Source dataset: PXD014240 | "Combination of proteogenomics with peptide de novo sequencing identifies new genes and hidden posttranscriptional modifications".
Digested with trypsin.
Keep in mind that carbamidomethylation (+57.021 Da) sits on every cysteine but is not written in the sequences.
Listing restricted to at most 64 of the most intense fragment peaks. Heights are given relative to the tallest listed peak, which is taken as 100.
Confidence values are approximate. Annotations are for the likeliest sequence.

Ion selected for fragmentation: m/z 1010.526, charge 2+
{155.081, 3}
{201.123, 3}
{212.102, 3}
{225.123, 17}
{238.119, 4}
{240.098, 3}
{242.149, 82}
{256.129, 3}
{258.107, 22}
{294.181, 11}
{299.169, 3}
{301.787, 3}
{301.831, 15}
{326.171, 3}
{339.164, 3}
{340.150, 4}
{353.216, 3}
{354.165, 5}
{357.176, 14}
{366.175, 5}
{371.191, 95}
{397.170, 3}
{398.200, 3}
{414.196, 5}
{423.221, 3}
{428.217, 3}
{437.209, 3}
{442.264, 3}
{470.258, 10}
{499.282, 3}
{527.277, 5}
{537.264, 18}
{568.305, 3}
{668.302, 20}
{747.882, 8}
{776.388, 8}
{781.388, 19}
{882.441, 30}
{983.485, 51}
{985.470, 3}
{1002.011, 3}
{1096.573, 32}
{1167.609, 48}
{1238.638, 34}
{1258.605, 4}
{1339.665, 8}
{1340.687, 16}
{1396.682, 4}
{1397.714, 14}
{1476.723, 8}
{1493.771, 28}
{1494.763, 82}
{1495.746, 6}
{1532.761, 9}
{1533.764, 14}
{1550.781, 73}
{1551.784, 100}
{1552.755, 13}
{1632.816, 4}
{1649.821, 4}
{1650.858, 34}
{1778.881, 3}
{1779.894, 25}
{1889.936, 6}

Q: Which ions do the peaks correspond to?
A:
1551.784: y15 13C
371.191: b3
242.149: b2
1550.781: y15
983.485: y8
1167.609: y10
1238.638: y11
1096.573: y9
882.441: y7
1493.771: y14
258.107: int(QE)
668.302: y5
781.388: y6
537.264: y4
225.123: b2-NH3
357.176: int(QEV)
1533.764: y15-NH3
294.181: y2
470.258: b4
1532.761: y15-H2O
1476.723: y14-NH3
1889.936: y18-NH3
354.165: b3-NH3
527.277: b5
414.196: int(QEVG)
238.119: int(PGT-H2O)
1632.816: y16-NH3
339.164: int(QEV-H2O)
423.221: y3
155.081: int(GP)
442.264: a4
1002.011: precursor-NH3²⁺
398.200: int(PGTAA)
1778.881: y17
499.282: a5
212.102: int(GPG)
256.129: int(PGT)
240.098: int(QE-H2O)

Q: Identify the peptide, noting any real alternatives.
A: IQEVGPGTAALTTLMNEFK
Confidence: 99%

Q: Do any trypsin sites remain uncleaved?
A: There are none.

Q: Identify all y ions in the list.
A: y2, y3, y4, y5, y6, y7, y8, y9, y10, y11, y14, y15 and y17.

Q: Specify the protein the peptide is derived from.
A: Probable endonuclease LCL3 (SMACR_05033, A0A8S9A2R0), residues 663 to 681.